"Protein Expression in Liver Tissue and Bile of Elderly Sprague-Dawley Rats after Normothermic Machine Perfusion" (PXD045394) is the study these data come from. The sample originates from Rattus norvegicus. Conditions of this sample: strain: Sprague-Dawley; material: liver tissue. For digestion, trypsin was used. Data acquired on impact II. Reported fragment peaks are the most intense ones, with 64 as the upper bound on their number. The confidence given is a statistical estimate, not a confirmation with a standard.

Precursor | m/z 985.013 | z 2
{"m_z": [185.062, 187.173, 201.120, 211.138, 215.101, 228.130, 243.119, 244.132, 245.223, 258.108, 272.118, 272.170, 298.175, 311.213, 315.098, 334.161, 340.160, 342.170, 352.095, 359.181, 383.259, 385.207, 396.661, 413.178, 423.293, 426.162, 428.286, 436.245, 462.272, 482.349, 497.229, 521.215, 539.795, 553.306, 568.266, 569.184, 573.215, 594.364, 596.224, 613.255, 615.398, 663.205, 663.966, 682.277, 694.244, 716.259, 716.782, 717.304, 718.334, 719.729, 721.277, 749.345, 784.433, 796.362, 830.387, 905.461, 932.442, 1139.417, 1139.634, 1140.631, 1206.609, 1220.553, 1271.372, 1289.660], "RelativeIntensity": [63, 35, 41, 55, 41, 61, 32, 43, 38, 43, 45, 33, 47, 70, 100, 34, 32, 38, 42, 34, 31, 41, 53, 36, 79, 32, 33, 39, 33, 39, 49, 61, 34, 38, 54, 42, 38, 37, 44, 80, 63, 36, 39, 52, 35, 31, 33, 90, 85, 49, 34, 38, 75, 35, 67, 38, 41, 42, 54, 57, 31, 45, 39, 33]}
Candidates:
  DGVINMSIPIVLPVSGDDK [60%]
Neutral mass: 1968.011 Da
Annotated peaks:
244.13,a3
385.21,b4
521.22,y5
613.26,b6-NH3
1139.63,b11
1140.63,b11 M+1